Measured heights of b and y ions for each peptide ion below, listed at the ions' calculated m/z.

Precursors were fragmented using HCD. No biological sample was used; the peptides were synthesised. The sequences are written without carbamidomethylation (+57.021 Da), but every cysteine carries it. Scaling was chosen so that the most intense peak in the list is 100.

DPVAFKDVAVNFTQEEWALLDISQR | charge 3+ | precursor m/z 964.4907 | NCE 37
175.119 32 y1
213.087 22 b2
303.178 13 y2
312.155 34 b3
383.193 43 b4
390.210 47 y3
472.248 4 b9^2
503.294 100 y4
521.782 2 b10^2
530.261 21 b5
578.803 6 b11^2
618.321 64 y5
652.338 5 b12^2
658.356 12 b6
702.862 4 b13^2
731.405 72 y6
773.383 13 b7
831.412 4 b15^2
844.489 66 y7
872.451 17 b8
915.526 67 y8
943.488 22 b9
1042.557 18 b10
1101.605 41 y9
1156.600 7 b11
1230.648 21 y10
1303.668 4 b12
1359.690 18 y11
1404.716 2 b13
1487.749 7 y12
1588.797 4 y13

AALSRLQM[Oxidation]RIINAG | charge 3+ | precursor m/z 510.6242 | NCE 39
143.081 100 b2
147.076 62 y2
256.166 6 b3
261.119 15 y3
343.198 3 b4
374.203 2 y4
487.287 4 y5
499.299 13 b5
522.293 45 b9^2
578.835 15 b10^2
612.383 12 b6
635.377 16 b11^2
637.854 40 y11^2
643.389 24 y6
692.398 55 b12^2
694.396 63 y12^2
729.914 17 y13^2
740.441 8 b7
887.477 2 b8

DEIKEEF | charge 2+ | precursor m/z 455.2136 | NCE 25
166.086 64 y1
245.077 82 b2
295.129 2 y2
333.179 2 y5^2
358.161 6 b3
372.674 2 b6^2
397.700 1 y6^2
424.171 5 y3
486.256 2 b4
552.266 49 y4
615.298 8 b5
665.350 100 y5
744.341 34 b6
794.393 3 y6

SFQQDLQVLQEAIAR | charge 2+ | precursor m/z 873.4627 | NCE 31
175.119 29 y1
235.108 29 b2
246.156 29 y2
430.277 23 y4
559.320 31 y5
687.378 44 y6
800.462 83 y7
899.531 100 y8
1027.589 94 y9
1140.674 59 y10
1255.700 70 y11
1383.759 63 y12